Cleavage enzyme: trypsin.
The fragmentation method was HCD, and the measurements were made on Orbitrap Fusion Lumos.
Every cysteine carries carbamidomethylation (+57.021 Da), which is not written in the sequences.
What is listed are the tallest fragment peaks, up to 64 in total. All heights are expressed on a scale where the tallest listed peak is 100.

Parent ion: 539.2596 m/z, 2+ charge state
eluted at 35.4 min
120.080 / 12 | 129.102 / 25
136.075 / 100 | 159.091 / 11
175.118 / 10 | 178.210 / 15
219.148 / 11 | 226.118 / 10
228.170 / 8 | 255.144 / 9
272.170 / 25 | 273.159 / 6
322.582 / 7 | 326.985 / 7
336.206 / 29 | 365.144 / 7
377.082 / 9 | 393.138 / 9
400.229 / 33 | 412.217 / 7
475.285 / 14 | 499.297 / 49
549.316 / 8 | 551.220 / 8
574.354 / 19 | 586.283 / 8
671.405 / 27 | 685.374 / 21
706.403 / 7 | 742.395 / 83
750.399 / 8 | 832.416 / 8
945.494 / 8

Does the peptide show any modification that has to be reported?
No.

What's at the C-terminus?
Arginine, i.e. R.

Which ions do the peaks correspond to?
m/z 136.075: imm. Y
m/z 159.091: imm. W
m/z 175.118: y1
m/z 226.118: int QP
m/z 255.144: y2-NH3
m/z 272.170: y2
m/z 365.144: a4
m/z 393.138: b4
m/z 400.229: y3
m/z 499.297: y4
m/z 685.374: y5
m/z 742.395: y6

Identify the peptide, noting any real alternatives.
DGYGWVQPR
Confidence: 0.99

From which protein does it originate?
Diglucosylglycerate octanoyltransferase (octT, A0R109), residues 121 to 129.

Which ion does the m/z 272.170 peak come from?
m/z 272.170 is assigned as y2, that is, the last 2 residues (PR), charge 1+.

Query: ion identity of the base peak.
At m/z 136.075 the ion is imm. Y, which denotes the immonium ion of tyrosine.